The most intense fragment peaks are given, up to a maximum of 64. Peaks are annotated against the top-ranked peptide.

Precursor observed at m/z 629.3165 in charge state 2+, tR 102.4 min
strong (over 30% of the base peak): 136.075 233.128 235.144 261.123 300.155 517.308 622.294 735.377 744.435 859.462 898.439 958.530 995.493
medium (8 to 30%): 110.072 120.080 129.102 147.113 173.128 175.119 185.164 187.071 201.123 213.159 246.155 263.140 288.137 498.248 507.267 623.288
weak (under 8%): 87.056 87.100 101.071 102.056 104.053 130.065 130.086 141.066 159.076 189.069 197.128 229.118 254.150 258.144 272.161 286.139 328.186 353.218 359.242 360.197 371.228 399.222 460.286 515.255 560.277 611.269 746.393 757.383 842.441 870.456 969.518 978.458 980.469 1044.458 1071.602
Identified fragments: 101.071 (immonium Q), 120.080 (immonium F), 136.075 (immonium Y), 175.119 (y1+), 235.144 (a2+), 263.140 (b2+), 498.248 (y8++), 507.267 (y4+), 622.294 (y5+), 735.377 (y6+), 898.439 (b7+), 978.458 (y8-NH3+), 995.493 (y8+)
Sequence: VYPYIDFQGR
Posterior probability: 99%
Modifications: none | Theoretical neutral mass: 1256.6190 Da | Mass error: -0.4 ppm | Intensity explained: 38% | Bonds covered: 6 of 9 | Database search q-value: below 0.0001 | Observed mass: 1256.618 Da

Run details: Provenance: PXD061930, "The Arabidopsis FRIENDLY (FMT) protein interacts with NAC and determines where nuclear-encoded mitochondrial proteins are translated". Material from Arabidopsis thaliana was analysed. Conditions of this sample: material: seedlings; time: 8 days growth, 6 h biotin labelling; medium: liquid medium; extract: streptavidin-purified biotinylated proteins, on-bead trypsin digest. Peptides were produced with trypsin as the protease. What were the spectra measured on? Q Exactive Plus.